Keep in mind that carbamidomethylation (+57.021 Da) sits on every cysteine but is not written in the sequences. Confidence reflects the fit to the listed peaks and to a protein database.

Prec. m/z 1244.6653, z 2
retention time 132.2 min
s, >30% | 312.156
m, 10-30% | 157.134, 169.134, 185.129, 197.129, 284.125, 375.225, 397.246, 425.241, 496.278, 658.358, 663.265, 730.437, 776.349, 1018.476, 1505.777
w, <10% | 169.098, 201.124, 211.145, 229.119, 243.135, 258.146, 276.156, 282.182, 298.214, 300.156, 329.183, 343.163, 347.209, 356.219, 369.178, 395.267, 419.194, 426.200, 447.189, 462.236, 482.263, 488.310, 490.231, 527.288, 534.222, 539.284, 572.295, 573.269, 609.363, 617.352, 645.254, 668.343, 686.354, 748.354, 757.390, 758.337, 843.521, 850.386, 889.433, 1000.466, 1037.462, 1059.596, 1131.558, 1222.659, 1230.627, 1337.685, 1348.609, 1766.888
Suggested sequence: AIIPVDIGGFPADYSEILEIVEK
Chance of being right: 99%
PTMs: none | Monoisotopic mass: 2487.3149 Da | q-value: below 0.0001 | Protein match: DegT/DnrJ/EryC1/StrS aminotransferase family protein (HMPREF0397_1958, D5RFH3) | Protein's organism: Fusobacterium nucleatum | Neutral mass: 2487.316 Da
Ions assigned: 157.134 a2 | 185.129 b2 | 258.146 y2-H2O | 276.156 y2 | 284.125 internal PAD | 298.214 b3 | 312.156 internal PVD | 343.163 internal DIGG | 356.219 internal EIL | 375.225 y3 | 395.267 b4 | 425.241 internal IPVD | 447.189 internal PADY | 482.263 internal PVDIG | 488.310 y4 | 534.222 internal PADYS | 539.284 internal PVDIGG | 609.363 b6 | 617.352 y5 | 663.265 internal PADYSE | 730.437 y6 | 843.521 y7 | 1059.596 y9 | 1222.659 y10 | 1337.685 y11 | 1505.777 y13 | 1766.888 y16

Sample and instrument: Derived from Fusobacterium nucleatum subsp. nucleatum ATCC 23726. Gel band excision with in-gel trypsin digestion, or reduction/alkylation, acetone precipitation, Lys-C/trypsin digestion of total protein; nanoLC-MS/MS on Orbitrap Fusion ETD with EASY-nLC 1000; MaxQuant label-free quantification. Recorded for this sample: strain: ATCC 23726; material: cells; genome: NZ_CP028109.1. Protein cleavage by trypsin. Fragmentation was carried out by HCD, with Orbitrap Fusion as the instrument.